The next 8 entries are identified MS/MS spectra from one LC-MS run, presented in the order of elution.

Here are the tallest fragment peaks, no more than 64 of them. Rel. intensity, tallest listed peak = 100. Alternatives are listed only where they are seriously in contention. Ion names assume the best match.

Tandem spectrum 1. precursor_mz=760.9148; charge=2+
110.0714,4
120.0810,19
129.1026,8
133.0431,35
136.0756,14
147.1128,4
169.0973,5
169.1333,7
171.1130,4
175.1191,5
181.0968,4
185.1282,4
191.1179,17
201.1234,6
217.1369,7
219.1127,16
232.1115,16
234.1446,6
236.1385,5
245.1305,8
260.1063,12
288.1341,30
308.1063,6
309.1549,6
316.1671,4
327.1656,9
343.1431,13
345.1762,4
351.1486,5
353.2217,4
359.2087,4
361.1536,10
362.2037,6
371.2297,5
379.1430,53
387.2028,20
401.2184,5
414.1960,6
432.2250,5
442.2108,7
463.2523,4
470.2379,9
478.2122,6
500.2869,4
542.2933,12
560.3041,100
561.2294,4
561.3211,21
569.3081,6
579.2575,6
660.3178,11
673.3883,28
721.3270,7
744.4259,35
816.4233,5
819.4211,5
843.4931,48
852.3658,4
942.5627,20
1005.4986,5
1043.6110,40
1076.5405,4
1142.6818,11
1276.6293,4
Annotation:
| m/z | ion |
|---|---|
| 147.1128 | y1 |
| 234.1446 | y2 |
| 362.2037 | y3 |
| 463.2523 | y4 |
| 560.3041 | y5 |
| 673.3883 | y6 |
| 744.4259 | y7 |
| 843.4931 | y8 |
| 942.5627 | y9 |
| 1043.6110 | y10 |
| 1142.6818 | y11 |
| 219.1127 | b2 |
| 379.1430 | b3 |
| 478.2122 | b4 |
| 579.2575 | b5 |
| 129.1026 | y1-18 |
| 345.1762 | y3-17 |
| 542.2933 | y5-18 |
| 660.3178 | b6-18 |
| 191.1179 | a2 |
| 351.1486 | a3 |
| 171.1130 | internal VA |
| 185.1282 | internal AL |
| 201.1234 | internal VT |
| 232.1115 | internal C[+57.0215]V-28 |
| 260.1063 | internal C[+57.0215]V |
| 308.1063 | internal FC[+57.0215] |
| 309.1549 | internal PTQ-18 |
| 327.1656 | internal PTQ |
| 343.1431 | internal C[+57.0215]VT-18 |
| 361.1536 | internal C[+57.0215]VT |
| 371.2297 | internal TVVA |
| 414.1960 | internal PTQS |
| 120.0810 | F immonium |
| 133.0431 | C(cam) immonium |
Peptide candidates:
  AFC[+57.0215]VTVVALPTQSK	99%
Error: +5.4 ppm; Intensity explained: 73%; Order not fixed by the main ion series: A1-F2

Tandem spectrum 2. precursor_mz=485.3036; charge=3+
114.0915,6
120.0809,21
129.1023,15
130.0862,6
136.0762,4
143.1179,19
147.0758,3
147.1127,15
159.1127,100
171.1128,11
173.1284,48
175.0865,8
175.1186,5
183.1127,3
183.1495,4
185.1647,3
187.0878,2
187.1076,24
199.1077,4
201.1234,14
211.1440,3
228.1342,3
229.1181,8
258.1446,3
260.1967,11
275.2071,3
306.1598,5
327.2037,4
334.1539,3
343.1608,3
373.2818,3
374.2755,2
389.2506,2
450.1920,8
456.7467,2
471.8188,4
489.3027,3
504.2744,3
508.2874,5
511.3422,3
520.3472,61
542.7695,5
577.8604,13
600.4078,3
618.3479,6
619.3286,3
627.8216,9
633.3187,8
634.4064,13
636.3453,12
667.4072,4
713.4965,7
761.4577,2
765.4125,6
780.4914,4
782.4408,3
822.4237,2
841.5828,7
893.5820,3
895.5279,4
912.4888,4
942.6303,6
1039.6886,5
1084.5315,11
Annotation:
| m/z | ion |
|---|---|
| 147.1127 | y1 |
| 260.1967 | y2 |
| 373.2818 | y3 |
| 600.4078 | y5 |
| 713.4965 | y6 |
| 841.5828 | y7 |
| 942.6303 | y8 |
| 471.8188 | y8(2+) |
| 1039.6886 | y9 |
| 520.3472 | y9(2+) |
| 577.8604 | y10(2+) |
| 634.4064 | y11(2+) |
| 187.1076 | b2 |
| 129.1023 | y1-18 |
| 130.0862 | y1-17 |
| 511.3422 | y9-18(2+) |
| 159.1127 | a2 |
| 171.1128 | internal PT-28 |
| 199.1077 | internal PT |
| 201.1234 | internal ID-28 |
| 228.1342 | internal LN |
| 229.1181 | internal ID |
| 327.2037 | internal PTK |
Peptide candidates:
  SVIDPTKLNIIIK	99%
Error: -1.8 ppm; Intensity explained: 56%; Order not fixed by the main ion series: S1-V2, N9-I10

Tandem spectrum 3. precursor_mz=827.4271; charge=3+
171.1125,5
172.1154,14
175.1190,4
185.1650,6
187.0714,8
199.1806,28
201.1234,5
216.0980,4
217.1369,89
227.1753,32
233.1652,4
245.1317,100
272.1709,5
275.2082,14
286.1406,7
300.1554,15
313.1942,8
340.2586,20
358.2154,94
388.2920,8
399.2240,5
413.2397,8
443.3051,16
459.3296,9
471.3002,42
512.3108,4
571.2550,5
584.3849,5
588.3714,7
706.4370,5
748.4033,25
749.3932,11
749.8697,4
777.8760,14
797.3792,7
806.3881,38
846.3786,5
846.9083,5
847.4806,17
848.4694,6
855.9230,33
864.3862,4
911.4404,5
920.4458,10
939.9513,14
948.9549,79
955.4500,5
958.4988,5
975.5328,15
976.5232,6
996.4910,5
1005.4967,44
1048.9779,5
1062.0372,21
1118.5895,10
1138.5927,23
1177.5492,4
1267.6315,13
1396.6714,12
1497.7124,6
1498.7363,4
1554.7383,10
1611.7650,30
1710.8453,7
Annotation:
| m/z | ion |
|---|---|
| 275.2082 | y2 |
| 388.2920 | y3 |
| 459.3296 | y4 |
| 588.3714 | y5 |
| 748.4033 | y6 |
| 975.5328 | y8 |
| 1138.5927 | y9 |
| 1267.6315 | y10 |
| 1396.6714 | y11 |
| 1554.7383 | y13 |
| 777.8760 | y13(2+) |
| 1611.7650 | y14 |
| 806.3881 | y14(2+) |
| 1710.8453 | y15 |
| 855.9230 | y15(2+) |
| 920.4458 | y16(2+) |
| 948.9549 | y17(2+) |
| 1005.4967 | y18(2+) |
| 1062.0372 | y19(2+) |
| 1118.5895 | y20(2+) |
| 245.1317 | b2 |
| 358.2154 | b3 |
| 471.3002 | b4 |
| 584.3849 | b5 |
| 958.4988 | y8-17 |
| 797.3792 | y14-18(2+) |
| 911.4404 | y16-18(2+) |
| 939.9513 | y17-18(2+) |
| 996.4910 | y18-18(2+) |
| 217.1369 | a2 |
| 443.3051 | a4 |
| 171.1125 | internal LG |
| 187.0714 | internal GE |
| 199.1806 | internal II-28 |
| 216.0980 | internal GGT |
| 227.1753 | internal II |
| 286.1406 | internal GEV |
| 300.1554 | internal LGE |
| 340.2586 | internal IIL |
| 399.2240 | internal LGEV |
| 413.2397 | internal LLGE |
Peptide candidates:
  MIILLGEVGGTEEYQVC[+57.0215]EALKK	99%
Error: -4.3 ppm; Intensity explained: 87%; Order not fixed by the main ion series: M1-I2, G10-T11, Q15-V16

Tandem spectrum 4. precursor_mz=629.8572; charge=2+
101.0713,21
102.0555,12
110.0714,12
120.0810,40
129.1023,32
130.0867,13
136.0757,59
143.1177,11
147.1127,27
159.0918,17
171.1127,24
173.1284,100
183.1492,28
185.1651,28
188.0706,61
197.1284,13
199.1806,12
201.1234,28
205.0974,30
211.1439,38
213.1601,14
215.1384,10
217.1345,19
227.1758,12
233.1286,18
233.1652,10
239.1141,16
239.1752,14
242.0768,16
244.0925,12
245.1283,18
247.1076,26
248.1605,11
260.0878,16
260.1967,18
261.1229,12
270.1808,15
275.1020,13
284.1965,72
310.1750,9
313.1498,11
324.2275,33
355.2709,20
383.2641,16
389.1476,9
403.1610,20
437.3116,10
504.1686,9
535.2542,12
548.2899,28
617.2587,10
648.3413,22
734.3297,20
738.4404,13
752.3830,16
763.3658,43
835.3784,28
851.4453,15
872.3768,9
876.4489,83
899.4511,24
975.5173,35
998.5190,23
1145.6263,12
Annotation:
| m/z | ion |
|---|---|
| 147.1127 | y1 |
| 260.1967 | y2 |
| 535.2542 | y4 |
| 648.3413 | y5 |
| 763.3658 | y6 |
| 876.4489 | y7 |
| 975.5173 | y8 |
| 1145.6263 | y10 |
| 171.1127 | b2 |
| 284.1965 | b3 |
| 383.2641 | b4 |
| 129.1023 | y1-18 |
| 130.0867 | y1-17 |
| 143.1177 | a2 |
| 355.2709 | a4 |
| 270.1808 | internal GLV |
| 389.1476 | internal DLC[+57.0215] |
Peptide candidates:
  LGLVLDLC[+57.0215]DIK	99%
Error: -0.3 ppm; Intensity explained: 31%; Order not fixed by the main ion series: C8-D9

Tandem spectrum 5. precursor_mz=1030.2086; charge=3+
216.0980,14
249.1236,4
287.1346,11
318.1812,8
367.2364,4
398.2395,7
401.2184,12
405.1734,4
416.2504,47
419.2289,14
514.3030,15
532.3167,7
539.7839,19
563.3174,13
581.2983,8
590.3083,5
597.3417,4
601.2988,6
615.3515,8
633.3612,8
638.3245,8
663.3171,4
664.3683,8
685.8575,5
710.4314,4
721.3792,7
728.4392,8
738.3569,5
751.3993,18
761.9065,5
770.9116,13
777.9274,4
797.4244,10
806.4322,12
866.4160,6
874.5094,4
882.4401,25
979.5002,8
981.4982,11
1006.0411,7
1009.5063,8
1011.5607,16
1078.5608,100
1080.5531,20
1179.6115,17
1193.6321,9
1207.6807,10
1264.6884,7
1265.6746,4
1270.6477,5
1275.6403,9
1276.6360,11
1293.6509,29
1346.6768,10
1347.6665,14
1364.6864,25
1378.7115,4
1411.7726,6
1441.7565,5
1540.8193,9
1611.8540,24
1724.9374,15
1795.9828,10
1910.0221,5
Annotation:
| m/z | ion |
|---|---|
| 416.2504 | y4 |
| 563.3174 | y5 |
| 664.3683 | y6 |
| 751.3993 | y7 |
| 882.4401 | y8 |
| 981.4982 | y9 |
| 1078.5608 | y10 |
| 539.7839 | y10(2+) |
| 1179.6115 | y11 |
| 590.3083 | y11(2+) |
| 1293.6509 | y12 |
| 1364.6864 | y13 |
| 318.1812 | b3 |
| 419.2289 | b4 |
| 532.3167 | b5 |
| 633.3612 | b6 |
| 874.5094 | b8 |
| 1011.5607 | b9 |
| 1207.6807 | b11 |
| 1411.7726 | b13 |
| 1540.8193 | b14 |
| 770.9116 | b14(2+) |
| 1611.8540 | b15 |
| 806.4322 | b15(2+) |
| 1724.9374 | b16 |
| 1795.9828 | b17 |
| 1910.0221 | b18 |
| 1006.0411 | b19(2+) |
| 398.2395 | y4-18 |
| 581.2983 | y11-18(2+) |
| 1275.6403 | y12-18 |
| 1276.6360 | y12-17 |
| 638.3245 | y12-18(2+) |
| 1346.6768 | y13-18 |
| 1347.6665 | y13-17 |
| 1270.6477 | y24-17(2+) |
| 401.2184 | b4-18 |
| 514.3030 | b5-18 |
| 615.3515 | b6-18 |
| 728.4392 | b7-18 |
| 761.9065 | b14-18(2+) |
| 797.4244 | b15-18(2+) |
| 216.0980 | internal NT |
| 249.1236 | internal FT |
| 287.1346 | internal ANT |
| 601.2988 | internal PVGFEA |
| 663.3171 | internal PVMSTF |
Peptide candidates:
  AVFTLTLQHPVGFEAIANTPVMSTFPTAK	99%
Error: -2.1 ppm; Intensity explained: 85%; Order not fixed by the main ion series: A1-F3, L7-Q8, P10-V11, G12-F13, P26-K29

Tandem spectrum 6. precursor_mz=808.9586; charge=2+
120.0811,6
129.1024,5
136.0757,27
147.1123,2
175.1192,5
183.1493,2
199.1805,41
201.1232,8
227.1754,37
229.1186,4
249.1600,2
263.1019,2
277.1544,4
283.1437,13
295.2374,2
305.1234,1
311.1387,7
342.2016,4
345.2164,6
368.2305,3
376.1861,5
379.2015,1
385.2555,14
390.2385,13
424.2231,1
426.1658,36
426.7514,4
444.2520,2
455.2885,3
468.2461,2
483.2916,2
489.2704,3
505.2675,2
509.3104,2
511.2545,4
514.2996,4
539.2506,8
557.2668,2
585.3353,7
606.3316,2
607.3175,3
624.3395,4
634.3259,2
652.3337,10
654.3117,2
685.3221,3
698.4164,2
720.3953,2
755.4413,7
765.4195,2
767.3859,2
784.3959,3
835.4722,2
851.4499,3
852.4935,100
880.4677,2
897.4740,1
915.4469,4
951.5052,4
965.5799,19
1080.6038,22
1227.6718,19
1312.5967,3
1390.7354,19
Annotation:
| m/z | ion |
|---|---|
| 175.1192 | y1 |
| 385.2555 | y3 |
| 514.2996 | y4 |
| 585.3353 | y5 |
| 698.4164 | y6 |
| 755.4413 | y7 |
| 852.4935 | y8 |
| 426.7514 | y8(2+) |
| 965.5799 | y9 |
| 483.2916 | y9(2+) |
| 1080.6038 | y10 |
| 1227.6718 | y11 |
| 1390.7354 | y12 |
| 227.1754 | b2 |
| 390.2385 | b3 |
| 652.3337 | b5 |
| 765.4195 | b6 |
| 368.2305 | y3-17 |
| 835.4722 | y8-17 |
| 634.3259 | b5-18 |
| 199.1805 | a2 |
| 624.3395 | a5 |
| 201.1232 | internal DL-28 |
| 229.1186 | internal DL |
| 249.1600 | internal IY-28 |
| 263.1019 | internal FD |
| 277.1544 | internal IY |
| 283.1437 | internal YF-28 |
| 311.1387 | internal YF |
| 376.1861 | internal FDL |
| 424.2231 | internal IYF |
| 426.1658 | internal YFD |
| 468.2461 | internal PGLAE |
| 539.2506 | internal IYFD |
| 120.0811 | F immonium |
| 136.0757 | Y immonium |
Peptide candidates:
  LIYFDLPGLAEPIR	99%
Error: +3.3 ppm; Intensity explained: 86%; Order not fixed by the main ion series: P12-I13

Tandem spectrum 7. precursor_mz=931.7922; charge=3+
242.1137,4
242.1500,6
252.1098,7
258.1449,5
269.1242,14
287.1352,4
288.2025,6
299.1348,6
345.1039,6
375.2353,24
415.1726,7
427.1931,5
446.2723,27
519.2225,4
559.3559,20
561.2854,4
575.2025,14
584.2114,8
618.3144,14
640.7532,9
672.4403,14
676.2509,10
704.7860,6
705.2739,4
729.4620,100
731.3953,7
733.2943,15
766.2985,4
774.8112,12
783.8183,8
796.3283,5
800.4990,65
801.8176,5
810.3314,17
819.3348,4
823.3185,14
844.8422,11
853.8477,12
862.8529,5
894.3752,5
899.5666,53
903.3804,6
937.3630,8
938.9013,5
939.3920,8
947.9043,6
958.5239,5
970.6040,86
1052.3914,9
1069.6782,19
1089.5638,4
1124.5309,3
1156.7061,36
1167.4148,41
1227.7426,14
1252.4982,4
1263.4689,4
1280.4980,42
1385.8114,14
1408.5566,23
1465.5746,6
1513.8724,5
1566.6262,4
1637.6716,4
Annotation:
| m/z | ion |
|---|---|
| 288.2025 | y2 |
| 375.2353 | y3 |
| 446.2723 | y4 |
| 559.3559 | y5 |
| 672.4403 | y6 |
| 729.4620 | y7 |
| 800.4990 | y8 |
| 899.5666 | y9 |
| 970.6040 | y10 |
| 1069.6782 | y11 |
| 1156.7061 | y12 |
| 1227.7426 | y13 |
| 1385.8114 | y15 |
| 1513.8724 | y16 |
| 252.1098 | b2 |
| 415.1726 | b3 |
| 575.2025 | b4 |
| 676.2509 | b5 |
| 823.3185 | b6 |
| 937.3630 | b7 |
| 1052.3914 | b8 |
| 1167.4148 | b9 |
| 584.2114 | b9(2+) |
| 1280.4980 | b10 |
| 640.7532 | b10(2+) |
| 1408.5566 | b11 |
| 704.7860 | b11(2+) |
| 1465.5746 | b12 |
| 733.2943 | b12(2+) |
| 1566.6262 | b13 |
| 783.8183 | b13(2+) |
| 1637.6716 | b14 |
| 819.3348 | b14(2+) |
| 862.8529 | b15(2+) |
| 947.9043 | b17(2+) |
| 1263.4689 | b10-17 |
| 774.8112 | b13-18(2+) |
| 810.3314 | b14-18(2+) |
| 853.8477 | b15-18(2+) |
| 903.3804 | b16-18(2+) |
| 938.9013 | b17-18(2+) |
| 939.3920 | b17-17(2+) |
| 1252.4982 | a10 |
| 242.1500 | internal IQ |
| 258.1449 | internal ASV |
| 269.1242 | internal QGT-18 |
| 287.1352 | internal QGT |
| 345.1039 | internal NDD |
Peptide candidates:
  HNYC[+57.0215]TFNDDIQGTASVAVAGLLASLR	99%
Error: -0.1 ppm; Intensity explained: 90%; Order not fixed by the main ion series: H1-N2, L25-R26

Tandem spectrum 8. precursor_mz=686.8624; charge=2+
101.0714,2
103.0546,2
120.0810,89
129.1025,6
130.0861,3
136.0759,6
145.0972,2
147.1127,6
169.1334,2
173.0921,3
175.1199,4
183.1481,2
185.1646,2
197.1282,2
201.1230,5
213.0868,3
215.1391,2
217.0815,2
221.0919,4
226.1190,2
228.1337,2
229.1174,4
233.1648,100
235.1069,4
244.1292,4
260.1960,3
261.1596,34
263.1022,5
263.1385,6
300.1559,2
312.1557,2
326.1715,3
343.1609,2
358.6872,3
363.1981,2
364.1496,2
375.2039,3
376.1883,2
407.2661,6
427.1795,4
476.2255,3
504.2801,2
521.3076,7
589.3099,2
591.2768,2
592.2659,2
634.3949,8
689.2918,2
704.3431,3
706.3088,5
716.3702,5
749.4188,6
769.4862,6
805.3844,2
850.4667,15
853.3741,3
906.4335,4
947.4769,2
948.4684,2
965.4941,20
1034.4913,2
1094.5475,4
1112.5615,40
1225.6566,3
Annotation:
| m/z | ion |
|---|---|
| 147.1127 | y1 |
| 260.1960 | y2 |
| 407.2661 | y3 |
| 521.3076 | y4 |
| 634.3949 | y5 |
| 749.4188 | y6 |
| 850.4667 | y7 |
| 965.4941 | y8 |
| 1112.5615 | y9 |
| 1225.6566 | y10 |
| 261.1596 | b2 |
| 129.1025 | y1-18 |
| 130.0861 | y1-17 |
| 504.2801 | y4-17 |
| 947.4769 | y8-18 |
| 948.4684 | y8-17 |
| 1094.5475 | y9-18 |
| 233.1648 | a2 |
| 201.1230 | internal DL-28 |
| 217.0815 | internal DT |
| 228.1337 | internal LN |
| 229.1174 | internal DL |
| 235.1069 | internal FD-28 |
| 263.1022 | internal FD |
| 343.1609 | internal DLN |
| 364.1496 | internal FDT |
| 375.2039 | internal LNF |
| 376.1883 | internal LFD |
| 120.0810 | F immonium |
Peptide candidates:
  FLFDTDLNFLK	99%
Error: +2.0 ppm; Intensity explained: 78%; Order not fixed by the main ion series: none

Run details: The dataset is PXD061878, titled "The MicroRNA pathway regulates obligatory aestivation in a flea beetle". The origin of the sample is Psylliodes chrysocephalus. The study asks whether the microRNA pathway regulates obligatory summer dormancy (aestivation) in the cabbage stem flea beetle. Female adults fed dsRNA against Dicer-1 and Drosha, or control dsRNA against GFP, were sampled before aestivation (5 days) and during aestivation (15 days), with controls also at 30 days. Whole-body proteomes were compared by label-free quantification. Sample conditions: material: whole body, adult females (pool of 4). Protease: trypsin. The fragmentation method was HCD, and the measurements were made on Q Exactive.